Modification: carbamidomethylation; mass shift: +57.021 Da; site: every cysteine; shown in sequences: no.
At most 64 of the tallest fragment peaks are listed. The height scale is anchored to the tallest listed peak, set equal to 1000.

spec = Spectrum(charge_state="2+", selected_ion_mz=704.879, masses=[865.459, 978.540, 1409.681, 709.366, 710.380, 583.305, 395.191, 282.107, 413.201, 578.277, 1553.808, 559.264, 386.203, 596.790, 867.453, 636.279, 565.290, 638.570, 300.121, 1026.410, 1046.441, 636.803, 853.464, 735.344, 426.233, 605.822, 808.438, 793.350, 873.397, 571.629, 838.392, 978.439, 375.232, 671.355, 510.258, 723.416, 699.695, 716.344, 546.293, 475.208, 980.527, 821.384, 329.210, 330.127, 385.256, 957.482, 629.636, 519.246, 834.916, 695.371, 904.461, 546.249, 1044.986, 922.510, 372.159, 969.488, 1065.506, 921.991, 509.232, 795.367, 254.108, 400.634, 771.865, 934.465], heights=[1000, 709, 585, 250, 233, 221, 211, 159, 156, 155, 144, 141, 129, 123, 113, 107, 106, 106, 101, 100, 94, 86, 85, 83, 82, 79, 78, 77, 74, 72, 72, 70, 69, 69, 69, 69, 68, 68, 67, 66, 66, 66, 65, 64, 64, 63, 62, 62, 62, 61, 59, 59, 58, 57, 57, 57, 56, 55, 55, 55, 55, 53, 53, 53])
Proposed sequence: ETSIIGVSLSSSTK
Probability correct: 90%
Molecular formula: C59H105N15O24
Bonds covered: 4 of 13
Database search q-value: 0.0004
Source protein: Quinone oxidoreductase (Cryz, P47199)
Organism: Mus musculus
Measured neutral mass: 1407.743 Da
Marked peaks: 865.459 y9+; 978.540 y10+; 709.366 y7+; 583.305 b6-H2O+; 413.201 b4-H2O+; 300.121 b3-H2O+; 808.438 y8+

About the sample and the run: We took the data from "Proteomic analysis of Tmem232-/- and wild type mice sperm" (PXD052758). Material from Mus musculus was analysed. Sample conditions: material: sperm from caudal epididymis; time: 8 weeks old; multiplexed genotypes: Tmem232 knockout and wild type. The proteins were cleaved with trypsin. Run on timsTOF Pro. These are deconvoluted peaks, so an ion of higher charge, the precursor included, can appear at its 1+ m/z.